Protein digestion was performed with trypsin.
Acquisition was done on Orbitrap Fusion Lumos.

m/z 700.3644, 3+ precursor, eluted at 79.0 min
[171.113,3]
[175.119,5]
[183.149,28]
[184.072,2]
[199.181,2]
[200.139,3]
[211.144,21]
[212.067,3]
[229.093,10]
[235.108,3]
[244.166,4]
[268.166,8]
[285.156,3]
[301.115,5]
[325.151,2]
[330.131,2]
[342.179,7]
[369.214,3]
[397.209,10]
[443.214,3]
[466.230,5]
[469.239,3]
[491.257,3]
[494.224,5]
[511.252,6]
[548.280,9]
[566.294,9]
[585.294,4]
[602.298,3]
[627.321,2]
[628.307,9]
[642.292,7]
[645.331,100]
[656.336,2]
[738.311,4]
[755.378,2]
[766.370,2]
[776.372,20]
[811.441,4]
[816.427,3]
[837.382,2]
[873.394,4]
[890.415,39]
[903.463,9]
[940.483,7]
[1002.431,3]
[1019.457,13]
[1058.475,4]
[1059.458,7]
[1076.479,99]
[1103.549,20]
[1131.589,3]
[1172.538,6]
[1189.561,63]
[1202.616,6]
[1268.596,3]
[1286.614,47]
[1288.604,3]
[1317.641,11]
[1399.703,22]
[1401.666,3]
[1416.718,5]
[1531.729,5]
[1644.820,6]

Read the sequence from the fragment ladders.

Taking the precursor at m/z 700.3644 with its charge of 3+, we get a neutral mass of 2098.071 Da.

Start at 19.018 (water plus a proton) and follow the y series from the C-terminus:
y2 244.166: +225.148 = a gap that fits K + P (order open)
y ion 811.441: +567.275 = a gap of unknown composition
y ion 940.483: +129.042 = E
y ion 1103.549: +163.066 = Y
y ion 1202.616: +99.067 = V
y ion 1317.641: +115.025 = D
y ion 1416.718: +99.077 = V
y ion 1531.729: +115.011 = D
y ion 1644.820: +113.091 = L/I
From the end of the y ladder to the whole peptide (MH+): 454.26 = a gap of unknown composition

b ions in order from the N-terminus, measured from a proton (1.007):
b2 229.093: +228.086 = a gap that fits M + P, or N + N (order open)
b3 342.179: +113.086 = L/I

From b 342.179, y 1644.820 and the neutral mass: 113.09 = L/I

Together the steps give [228.086 Da]LLLDVDVYE[567.275 Da][225.148 Da], with each open stretch written as its mass. Any L could be I.

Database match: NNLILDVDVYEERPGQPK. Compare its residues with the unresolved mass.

228.086: NN, 228.086 by calculation
567.275: ERPGQ, 567.277 by calculation
225.148: PK, 225.148 by calculation
The whole peptide comes to 2098.069 Da, against 2098.071 measured.

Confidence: 99%
Peak annotations: 212.067 -> b2-NH3, 229.093 -> b2, 244.166 -> y2, 325.151 -> b3-NH3, 342.179 -> b3, 766.370 -> y13++, 811.441 -> y7, 940.483 -> y8, 1103.549 -> y9, 1202.616 -> y10, 1317.641 -> y11, 1416.718 -> y12, 1531.729 -> y13, 1644.820 -> y14